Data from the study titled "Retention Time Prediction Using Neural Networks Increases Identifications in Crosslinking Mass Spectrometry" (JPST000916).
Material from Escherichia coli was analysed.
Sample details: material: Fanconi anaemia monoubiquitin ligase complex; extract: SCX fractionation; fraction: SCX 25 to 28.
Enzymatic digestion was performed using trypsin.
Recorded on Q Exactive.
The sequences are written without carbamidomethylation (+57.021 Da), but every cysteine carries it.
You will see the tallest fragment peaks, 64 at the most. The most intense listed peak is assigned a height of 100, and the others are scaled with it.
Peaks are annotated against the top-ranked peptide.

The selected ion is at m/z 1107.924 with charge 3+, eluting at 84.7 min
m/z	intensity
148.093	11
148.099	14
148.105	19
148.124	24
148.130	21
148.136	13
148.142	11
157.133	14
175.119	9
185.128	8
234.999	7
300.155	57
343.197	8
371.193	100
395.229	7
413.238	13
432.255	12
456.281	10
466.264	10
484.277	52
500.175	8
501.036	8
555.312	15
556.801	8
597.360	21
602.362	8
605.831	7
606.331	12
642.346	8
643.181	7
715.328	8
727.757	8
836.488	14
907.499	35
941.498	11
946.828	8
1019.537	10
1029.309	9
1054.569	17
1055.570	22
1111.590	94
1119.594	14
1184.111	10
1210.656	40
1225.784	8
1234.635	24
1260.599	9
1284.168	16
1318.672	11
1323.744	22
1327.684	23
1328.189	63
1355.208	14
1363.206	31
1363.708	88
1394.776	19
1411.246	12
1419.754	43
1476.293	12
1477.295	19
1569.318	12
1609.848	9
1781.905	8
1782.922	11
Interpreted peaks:
mz,ion
157.133,a2
175.119,y1
185.128,b2
300.155,b3
343.197,a4
371.193,b4
413.238,internal-LDAI
432.255,y3
456.281,a5
466.264,b5-H2O
484.277,b5
597.360,b6
602.362,y5
605.831,y11^2+
836.488,b9-H2O
907.499,y8
1019.537,y19^2+
1054.569,y9
1111.590,y10
1119.594,y21^2+
1184.111,y22^2+
1210.656,y11
1234.635,y23^2+
1284.168,y24^2+
1318.672,y25-H2O^2+
1323.744,y12
1327.684,y25^2+
1328.189,y25^2+ 13C
1363.206,y26^2+
1363.708,y26^2+ 13C
1394.776,y13
1411.246,y27-NH3^2+
1419.754,y27^2+
1476.293,y28^2+
1569.318,y30^2+
Candidate: ALDAIIASVTESLKEGDDVALVGFGTFAVKER, secure, 99%
Modifications: none; Monoisotopic mass: 3320.7504 Da; Bonds covered: 20 of 31; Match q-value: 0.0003; From protein: DNA-binding protein HU-beta (hupB, P0ACF6); Taxon: Escherichia coli; Measured neutral mass: 3320.750 Da